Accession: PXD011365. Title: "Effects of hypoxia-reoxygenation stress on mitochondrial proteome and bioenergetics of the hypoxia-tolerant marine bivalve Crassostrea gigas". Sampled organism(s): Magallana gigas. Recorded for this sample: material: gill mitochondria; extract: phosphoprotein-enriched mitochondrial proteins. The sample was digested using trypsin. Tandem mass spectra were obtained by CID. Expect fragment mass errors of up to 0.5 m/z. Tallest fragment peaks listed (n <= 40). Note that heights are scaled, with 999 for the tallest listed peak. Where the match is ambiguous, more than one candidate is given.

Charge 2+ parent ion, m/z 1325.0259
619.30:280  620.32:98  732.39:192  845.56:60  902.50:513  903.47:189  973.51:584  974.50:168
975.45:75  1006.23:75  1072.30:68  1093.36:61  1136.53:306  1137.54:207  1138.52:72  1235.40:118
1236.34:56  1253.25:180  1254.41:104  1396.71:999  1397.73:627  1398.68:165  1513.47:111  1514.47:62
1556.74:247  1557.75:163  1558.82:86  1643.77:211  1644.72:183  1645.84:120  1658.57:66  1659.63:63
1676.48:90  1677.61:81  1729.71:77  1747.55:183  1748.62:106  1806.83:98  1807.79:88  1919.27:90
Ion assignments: 619.30 is y6, 732.39 is y7, 845.56 is y8, 902.50 is y9, 973.51 is y10, 1136.53 is y11, 1396.71 is y13, 1556.74 is y14, 1643.77 is y15, 1806.83 is y16, 1006.23 is b7, 1093.36 is b8, 1253.25 is b9, 1513.47 is b11, 1676.48 is b12, 1747.55 is b13, 1235.40 is b9-H2O, 1658.57 is b12-H2O, 1729.71 is b13-H2O, 620.32 is y6 isotope, 903.47 is y9 isotope, 974.50 is y10 isotope, 1137.54 is y11 isotope, 1254.41 is b9 isotope, 1397.73 is y13 isotope, 1514.47 is b11 isotope, 1557.75 is y14 isotope, 1644.72 is y15 isotope, 1659.63 is b12-H2O isotope, 1677.61 is b12 isotope, 1748.62 is b13 isotope, 1807.79 is y16 isotope
Hits: {"YC(cam)EC(cam)DDYSC(cam)PYYAGLIC(cam)GGLGR": "90%"}
Formula: C112H161N29O38S4; Calculated monoisotopic mass: 2648.0440 Da; Error: -2.6 ppm; Explained intensity: 90%; Bonds covered: 10 of 21